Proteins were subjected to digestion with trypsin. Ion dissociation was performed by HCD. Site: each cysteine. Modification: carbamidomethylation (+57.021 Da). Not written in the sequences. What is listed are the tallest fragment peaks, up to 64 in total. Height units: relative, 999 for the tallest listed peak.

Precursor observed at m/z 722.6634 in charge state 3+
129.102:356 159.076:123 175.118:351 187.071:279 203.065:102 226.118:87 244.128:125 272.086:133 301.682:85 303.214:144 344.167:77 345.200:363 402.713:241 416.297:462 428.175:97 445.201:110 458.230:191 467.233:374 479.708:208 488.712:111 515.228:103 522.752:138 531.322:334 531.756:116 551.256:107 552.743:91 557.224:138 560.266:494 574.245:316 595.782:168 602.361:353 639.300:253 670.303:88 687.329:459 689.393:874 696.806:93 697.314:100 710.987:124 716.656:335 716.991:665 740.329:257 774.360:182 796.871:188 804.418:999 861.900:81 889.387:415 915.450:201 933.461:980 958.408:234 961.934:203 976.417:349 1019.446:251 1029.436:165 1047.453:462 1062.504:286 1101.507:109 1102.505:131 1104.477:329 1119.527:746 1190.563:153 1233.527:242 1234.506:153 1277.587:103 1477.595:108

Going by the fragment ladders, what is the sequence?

The 3+ precursor ion, m/z 722.6634, has neutral mass 2164.968 Da.

y series (read from the C-terminus; start 19.018, water plus a proton):
y1 175.118: +156.100 = R
y2 303.214: +128.096 = K
y3 416.297: +113.083 = L/I
y4 531.322: +115.025 = D
y5 602.361: +71.039 = A
y6 689.393: +87.032 = S
y7 804.418: +115.025 = D
y8 933.461: +129.043 = E
y9 1062.504: +129.043 = E
y10 1119.527: +57.023 = G
y11 1190.563: +71.036 = A
y12 1277.587: +87.024 = S
Going from the last y ion to the whole peptide (MH+): 888.39 = an open gap

b ions: N-terminus first, starting mass one proton (1.007):
b2 244.128: +243.121 = a gap, perhaps D + K, or G + W, or R + S
b4 445.201: +201.073 = a gap, perhaps N + S
b5 574.245: +129.044 = E
b6 687.329: +113.084 = L/I
b7 774.360: +87.031 = S
b8 889.387: +115.027 = D
b9 976.417: +87.030 = S
b10 1047.453: +71.036 = A
b11 1104.477: +57.024 = G
b12 1233.527: +129.050 = E
b14 1477.595: +244.068 = a gap, perhaps D + E

Result: (243.121 Da)(201.073 Da)ELSDSAGEEDSADLKR, incomplete where a mass is shown. L = Leu or Ile.

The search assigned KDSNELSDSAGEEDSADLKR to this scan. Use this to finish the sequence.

243.121 = KD (calculated 243.122)
201.073 = SN (calculated 201.075)
Peptide mass: 2164.972 Da (calculated).

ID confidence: 0.99
Peak annotations: 804.418 [y7], 933.461 [y8], 689.393 [y6], 1119.527 [y10], 716.991 [prec-NH3+++], 560.266 [y10++], 416.297 [y3], 1047.453 [b10], 687.329 [b6], 889.387 [b8], 467.233 [y8++], 345.200 [y6++], 602.361 [y5], 175.118 [y1], 976.417 [b9], 716.656 [prec-H2O+++], 531.322 [y4], 1104.477 [b11], 574.245 [b5], 1062.504 [y9], 187.071 [int GE], 740.329 [y14++], 639.300 [y12++], 1019.446 [y19++], 1233.527 [b12], 402.713 [y7++], 958.408 [b9-H2O], 479.708 [b9-H2O++], 961.934 [y18++], 915.450 [y8-H2O], 458.230 [y8-H2O++], 796.871 [y15++], 774.360 [b7], 595.782 [y11++], 1029.436 [b10-H2O], 1190.563 [y11], 303.214 [y2], 522.752 [y9-H2O++], 557.224 [b5-NH3], 1102.505 [y10-NH3], 244.128 [b2], 159.076 [int SA], 531.756 [y9++], 488.712 [b9++], 445.201 [b4], 1101.507 [y10-H2O], 1477.595 [b14], 551.256 [y10-H2O++], 515.228 [b10-H2O++], 1277.587 [y12], 203.065 [int DS], 428.175 [b4-NH3], 552.743 [b11++], 670.303 [b6-NH3], 226.118 [b2-H2O], 301.682 [y5++], 344.167 [b6++]